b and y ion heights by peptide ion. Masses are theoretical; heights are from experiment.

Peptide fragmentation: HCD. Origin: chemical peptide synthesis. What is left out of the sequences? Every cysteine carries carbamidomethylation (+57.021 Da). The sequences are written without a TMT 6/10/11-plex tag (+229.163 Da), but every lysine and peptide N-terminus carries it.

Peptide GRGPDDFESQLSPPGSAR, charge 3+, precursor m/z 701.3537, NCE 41
414.214 : 100 = b6++
356.701 : 53 = b5++
584.315 : 51 = y6+
487.262 : 36 = y5+
671.347 : 35 = y7+
659.815 : 31 = b10++
175.119 : 23 = y1+
552.270 : 21 = b8++
784.431 : 17 = y8+
595.786 : 14 = b9++
292.661 : 12 = y6++
827.421 : 12 = b6+
712.394 : 10 = b5+
999.522 : 10 = y10+
390.210 : 7 = y4+
1275.633 : 7 = y12+
244.135 : 6 = y5++
487.748 : 6 = b7++
716.357 : 6 = b11++
222.150 : 4 = b2++
246.156 : 4 = y2+
443.293 : 4 = b2+
912.490 : 4 = y9+
974.489 : 4 = b7+
1103.532 : 4 = b8+
250.661 : 3 = b3++
1128.564 : 3 = y11+
1190.564 : 3 = b9+
287.192 : 2 = b1+
299.187 : 2 = b4++
333.188 : 2 = y3+
759.873 : 2 = b12++
964.471 : 2 = b17++
1318.623 : 2 = b10+
1390.660 : 2 = y13+

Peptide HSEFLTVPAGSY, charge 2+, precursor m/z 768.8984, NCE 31
494.225 : 100 = y5+
944.504 : 41 = b6+
1043.572 : 30 = b7+
843.456 : 24 = b5+
730.372 : 22 = b4+
583.304 : 17 = b3+
472.756 : 14 = b6++
182.081 : 12 = y1+
367.229 : 8 = b1+
269.113 : 7 = y2+
326.135 : 6 = y3+
397.172 : 5 = y4+
454.261 : 5 = b2+
593.293 : 4 = y6+
522.290 : 2 = b7++
1211.662 : 2 = b9+

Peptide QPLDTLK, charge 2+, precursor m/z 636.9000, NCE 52
358.229 : 100 = b1+
376.276 : 68 = y1+
590.407 : 21 = y3+
489.360 : 20 = y2+
683.393 : 14 = b4+
455.282 : 8 = b2+
705.434 : 8 = y4+
568.366 : 5 = b3+
915.571 : 5 = y6+
818.518 : 3 = y5+
784.440 : 2 = b5+

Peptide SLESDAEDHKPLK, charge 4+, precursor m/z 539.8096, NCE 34
586.413 : 100 = y3+
376.276 : 87 = y1+
524.275 : 69 = b10+++
489.360 : 45 = y2+
761.388 : 36 = b5+
472.339 : 35 = y4++
540.868 : 24 = y5++
1076.495 : 24 = b8+
598.382 : 20 = y6++
293.710 : 17 = y3++
360.915 : 16 = y5+++
607.280 : 16 = b9++
465.950 : 15 = y8+++
559.329 : 13 = b3+
662.903 : 13 = y7++
430.286 : 10 = b2+
533.303 : 10 = y10+++
832.425 : 10 = b6+
646.361 : 8 = b4+
399.257 : 5 = y6+++
785.909 : 5 = b10++
961.468 : 5 = b7+
317.202 : 4 = b1+